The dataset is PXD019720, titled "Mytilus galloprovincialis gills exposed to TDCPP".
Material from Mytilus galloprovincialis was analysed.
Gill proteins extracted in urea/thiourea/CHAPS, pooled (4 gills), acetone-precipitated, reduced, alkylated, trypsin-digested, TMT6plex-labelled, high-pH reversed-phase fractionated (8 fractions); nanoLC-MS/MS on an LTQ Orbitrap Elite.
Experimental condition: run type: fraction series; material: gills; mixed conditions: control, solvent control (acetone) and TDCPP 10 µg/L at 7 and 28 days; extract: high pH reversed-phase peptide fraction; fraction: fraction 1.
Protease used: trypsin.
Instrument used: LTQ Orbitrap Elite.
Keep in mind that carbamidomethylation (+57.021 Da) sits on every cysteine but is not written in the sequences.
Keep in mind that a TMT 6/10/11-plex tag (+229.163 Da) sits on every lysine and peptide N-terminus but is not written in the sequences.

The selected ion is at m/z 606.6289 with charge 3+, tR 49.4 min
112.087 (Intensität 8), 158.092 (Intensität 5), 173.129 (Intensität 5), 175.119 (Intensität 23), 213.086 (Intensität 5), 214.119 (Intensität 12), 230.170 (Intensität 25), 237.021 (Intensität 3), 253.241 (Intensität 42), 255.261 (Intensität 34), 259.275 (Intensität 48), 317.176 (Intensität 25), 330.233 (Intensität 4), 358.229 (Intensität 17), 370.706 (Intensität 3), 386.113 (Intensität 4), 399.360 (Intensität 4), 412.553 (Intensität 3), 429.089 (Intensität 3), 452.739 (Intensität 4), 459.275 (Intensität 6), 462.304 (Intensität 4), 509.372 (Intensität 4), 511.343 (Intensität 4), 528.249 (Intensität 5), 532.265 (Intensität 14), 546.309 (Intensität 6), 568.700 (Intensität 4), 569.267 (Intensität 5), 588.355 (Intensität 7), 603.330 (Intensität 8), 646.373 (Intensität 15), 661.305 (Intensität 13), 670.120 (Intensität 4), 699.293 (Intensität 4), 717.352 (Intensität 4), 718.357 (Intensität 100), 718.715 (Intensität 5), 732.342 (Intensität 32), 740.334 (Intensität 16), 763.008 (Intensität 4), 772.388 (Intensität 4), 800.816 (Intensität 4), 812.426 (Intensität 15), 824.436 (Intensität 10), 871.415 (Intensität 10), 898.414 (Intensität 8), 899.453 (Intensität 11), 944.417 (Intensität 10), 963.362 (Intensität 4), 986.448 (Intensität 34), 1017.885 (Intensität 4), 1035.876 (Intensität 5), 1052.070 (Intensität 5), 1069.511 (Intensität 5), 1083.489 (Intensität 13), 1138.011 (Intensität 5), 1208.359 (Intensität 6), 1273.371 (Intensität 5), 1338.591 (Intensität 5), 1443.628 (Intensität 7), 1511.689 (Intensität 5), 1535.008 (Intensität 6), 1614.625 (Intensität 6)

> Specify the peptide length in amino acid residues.
It has 14 residues.

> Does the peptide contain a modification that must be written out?
No, none.

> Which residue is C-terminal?
Arginine, i.e. R.

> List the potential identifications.
* QTSGDPDRAEGNWR 99%

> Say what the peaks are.
  175.12 y1
  532.27 y4
  661.31 y5
  732.34 y6
  358.23 b1
  459.28 b2
  546.31 b3
  603.33 b4
  718.36 b5
  158.09 y1-NH3
  871.42 y7-NH3
  986.45 y8-NH3
  1083.49 y9-NH3
  1443.63 y13-NH3
  1069.51 b8-NH3
  330.23 a1
  213.09 int DP
  569.27 int PDRAE
  112.09 Imm-R-NH3
  230.17 intact tag

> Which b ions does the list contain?
b1, b2, b3, b4 and b5.

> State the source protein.
Translation initiation factor 4B (MGAL_10B052296, A0A8B6EXI2), residues 243 to 256.

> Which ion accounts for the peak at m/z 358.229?
m/z 358.229: b1, the first residue (Q), charge 1+.